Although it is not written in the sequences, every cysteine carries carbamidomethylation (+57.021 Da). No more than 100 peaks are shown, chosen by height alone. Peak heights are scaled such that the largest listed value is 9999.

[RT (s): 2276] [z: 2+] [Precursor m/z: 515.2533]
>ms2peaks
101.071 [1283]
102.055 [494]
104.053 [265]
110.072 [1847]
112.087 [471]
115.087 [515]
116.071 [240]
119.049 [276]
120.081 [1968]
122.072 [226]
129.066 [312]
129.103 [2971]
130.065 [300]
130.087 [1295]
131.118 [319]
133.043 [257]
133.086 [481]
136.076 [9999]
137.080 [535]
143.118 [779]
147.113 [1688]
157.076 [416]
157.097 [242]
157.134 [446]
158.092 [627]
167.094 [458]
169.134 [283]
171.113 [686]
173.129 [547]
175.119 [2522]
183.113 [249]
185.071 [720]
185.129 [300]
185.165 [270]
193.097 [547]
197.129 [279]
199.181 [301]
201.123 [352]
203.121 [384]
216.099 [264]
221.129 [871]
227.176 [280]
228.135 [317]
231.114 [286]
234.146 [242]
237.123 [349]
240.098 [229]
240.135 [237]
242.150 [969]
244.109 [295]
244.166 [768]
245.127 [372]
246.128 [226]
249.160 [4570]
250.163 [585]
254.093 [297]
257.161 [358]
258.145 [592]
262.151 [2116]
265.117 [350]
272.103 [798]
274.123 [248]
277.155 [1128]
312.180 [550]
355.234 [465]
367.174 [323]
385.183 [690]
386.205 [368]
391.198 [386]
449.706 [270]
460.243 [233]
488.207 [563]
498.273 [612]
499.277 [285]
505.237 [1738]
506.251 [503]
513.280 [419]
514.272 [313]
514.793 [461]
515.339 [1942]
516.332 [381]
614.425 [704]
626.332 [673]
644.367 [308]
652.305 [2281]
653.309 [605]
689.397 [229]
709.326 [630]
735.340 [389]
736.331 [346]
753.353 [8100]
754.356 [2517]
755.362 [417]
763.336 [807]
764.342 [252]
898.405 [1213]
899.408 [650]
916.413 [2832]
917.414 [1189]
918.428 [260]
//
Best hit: IYTFNQ(deam)SR
Posterior probability: 90%
Could also be: IYTFN(deam)QSR - 5%
Localization is not certain.
Modifications: deamidation on Q6 | Formula: C46H68N12O15 | Theoretical neutral mass: 1028.4927 Da | Precursor mass error: -0.6 ppm | Intensity explained: 56% | Cleavages seen: 7 of 7 | Taxon: Homo sapiens | Residues whose order the peaks leave open: none
Ion assignments (first sequence):
175.119 → y1+
262.151 → y2+
391.198 → y3+
505.237 → y4+
652.305 → y5+
753.353 → y6+
916.413 → y7+
277.155 → b2+
158.092 → y1-NH3+
245.127 → y2-NH3+
488.207 → y4-NH3+
735.340 → y6-H2O+
736.331 → y6-NH3+
898.405 → y7-H2O+
449.706 → y7-H2O++
249.160 → a2+
506.251 → precursor-H2O++
237.123 → internal YT-CO
265.117 → internal YT
112.087 → imm R-NH3
120.081 → imm F
136.076 → imm Y
137.080 → imm Y 13C
250.163 → a2+ 13C
653.309 → y5+ 13C
754.356 → y6+ 13C
755.362 → y6+ 13C2
899.408 → y7-H2O+ 13C
917.414 → y7+ 13C

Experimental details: The sample analysed here came from Homo sapiens. The sample: material: liver tissue; method: LC-MS/MS, Q Exactive HF. Digestion protease: trypsin. Precursors were fragmented using HCD.